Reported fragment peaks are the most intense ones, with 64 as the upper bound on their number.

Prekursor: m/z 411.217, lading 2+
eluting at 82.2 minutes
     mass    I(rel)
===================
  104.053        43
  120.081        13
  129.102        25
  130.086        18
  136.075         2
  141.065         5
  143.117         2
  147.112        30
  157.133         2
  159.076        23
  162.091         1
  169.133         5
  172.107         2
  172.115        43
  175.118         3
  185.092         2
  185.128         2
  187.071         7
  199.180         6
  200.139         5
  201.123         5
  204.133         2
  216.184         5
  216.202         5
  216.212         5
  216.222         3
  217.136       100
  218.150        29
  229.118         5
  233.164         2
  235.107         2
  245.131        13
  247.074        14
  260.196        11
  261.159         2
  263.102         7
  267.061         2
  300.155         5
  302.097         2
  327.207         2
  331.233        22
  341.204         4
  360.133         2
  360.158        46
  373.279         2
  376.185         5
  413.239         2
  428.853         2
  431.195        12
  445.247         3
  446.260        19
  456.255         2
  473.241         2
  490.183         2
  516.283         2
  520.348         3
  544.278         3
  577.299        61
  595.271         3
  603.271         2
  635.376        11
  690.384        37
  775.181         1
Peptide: MLMDLAK (99%)
Molecular formula: C35H64N8O10S2; Theoretical neutral mass: 820.4187 Da; Share of listed intensity explained: 70%; Backbone bonds with an ion: 6 of 6; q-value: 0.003; Protein match: Methyl-accepting chemotaxis sensory transducer (NAMH_0537, B9L8J5); Precursor neutral mass: 820.419 Da; Order not shown by the fragments: none
Assigned peaks:
104.05,Imm-M
129.10,y1-H2O
130.09,y1-NH3
147.11,y1
157.13,internal LA-CO
185.13,internal LA
200.14,y2-H2O
201.12,y2-NH3
217.14,a2
218.15,y2
229.12,internal DL
245.13,b2
247.07,internal MD
300.16,internal DLA
331.23,y3
360.16,internal LMD
431.20,internal MDLA
446.26,y4
473.24,internal LMDL
577.30,y5
690.38,y6

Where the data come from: The sample was prepared from Nautilia sp. PV-1. Sample conditions: strain: PV-1; material: cells; genome: NZ_CP026530. Enzymatic digestion was performed using trypsin. Spectrometer: Q Exactive HF.